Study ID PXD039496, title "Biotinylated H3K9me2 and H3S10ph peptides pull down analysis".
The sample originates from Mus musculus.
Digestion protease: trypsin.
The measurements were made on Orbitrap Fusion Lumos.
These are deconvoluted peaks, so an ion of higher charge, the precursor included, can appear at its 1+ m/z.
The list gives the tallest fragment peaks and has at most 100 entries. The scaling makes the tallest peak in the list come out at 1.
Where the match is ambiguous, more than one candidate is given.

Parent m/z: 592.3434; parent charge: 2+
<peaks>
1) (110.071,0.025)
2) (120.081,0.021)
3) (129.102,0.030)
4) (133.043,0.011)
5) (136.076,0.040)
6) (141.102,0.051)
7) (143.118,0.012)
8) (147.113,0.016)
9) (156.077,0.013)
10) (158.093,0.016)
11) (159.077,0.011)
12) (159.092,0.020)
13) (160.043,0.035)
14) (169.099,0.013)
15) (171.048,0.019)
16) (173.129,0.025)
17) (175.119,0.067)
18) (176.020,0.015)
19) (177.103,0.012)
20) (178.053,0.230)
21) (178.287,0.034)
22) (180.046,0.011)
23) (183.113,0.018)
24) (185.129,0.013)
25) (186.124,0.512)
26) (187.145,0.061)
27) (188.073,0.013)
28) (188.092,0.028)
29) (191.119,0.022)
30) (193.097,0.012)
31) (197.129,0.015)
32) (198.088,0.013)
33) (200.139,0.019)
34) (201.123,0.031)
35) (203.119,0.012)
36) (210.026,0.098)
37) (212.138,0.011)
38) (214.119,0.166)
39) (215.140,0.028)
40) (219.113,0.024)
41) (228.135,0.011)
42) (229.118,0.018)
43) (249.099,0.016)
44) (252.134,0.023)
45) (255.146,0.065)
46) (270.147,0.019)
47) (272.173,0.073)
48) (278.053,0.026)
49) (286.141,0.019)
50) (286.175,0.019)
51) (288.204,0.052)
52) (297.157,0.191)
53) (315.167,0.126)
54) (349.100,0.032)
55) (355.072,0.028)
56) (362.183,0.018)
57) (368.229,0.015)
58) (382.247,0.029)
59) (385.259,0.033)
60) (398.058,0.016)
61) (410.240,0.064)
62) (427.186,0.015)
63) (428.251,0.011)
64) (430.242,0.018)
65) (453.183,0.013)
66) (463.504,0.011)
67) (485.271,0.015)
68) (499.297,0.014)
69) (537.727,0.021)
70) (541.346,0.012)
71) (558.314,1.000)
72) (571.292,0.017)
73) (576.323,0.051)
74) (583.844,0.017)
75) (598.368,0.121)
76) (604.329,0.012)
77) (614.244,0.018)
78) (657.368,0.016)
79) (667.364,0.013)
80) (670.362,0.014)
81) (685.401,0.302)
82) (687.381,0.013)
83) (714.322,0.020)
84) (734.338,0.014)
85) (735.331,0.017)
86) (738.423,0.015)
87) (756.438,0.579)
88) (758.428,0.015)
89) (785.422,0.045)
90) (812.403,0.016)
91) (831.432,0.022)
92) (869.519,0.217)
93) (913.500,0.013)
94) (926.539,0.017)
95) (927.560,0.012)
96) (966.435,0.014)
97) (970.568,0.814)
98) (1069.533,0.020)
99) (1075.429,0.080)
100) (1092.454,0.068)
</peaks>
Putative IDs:
- [Carbamidomethyl]-GVTIASGGVLPR, probability 70%
- something unlisted, probability 30%
Interpreted peaks: y(1)-NH3 = 158.093; internal-AS = 159.077; internal-VT-CO = 173.129; y(1) = 175.119; internal-VT-H2O = 183.113; internal-IA = 185.129; a(2) = 186.124; internal-TI-CO = 187.145; internal-TI-H2O = 197.129; internal-VT = 201.123; b(2) = 214.119; internal-TI = 215.140; y(2)-NH3 = 255.146; y(2) = 272.173; internal-TIA = 286.175; b(3)-H2O = 297.157; b(3) = 315.167; y(3)-NH3 = 368.229; y(3) = 385.259; b(4)-H2O = 410.240; b(4) = 428.251; y(5) = 541.346; y(6) = 598.368; y(7) = 685.401; y(8)-H2O = 738.423; y(8) = 756.438; y(9) = 869.519; y(10) = 970.568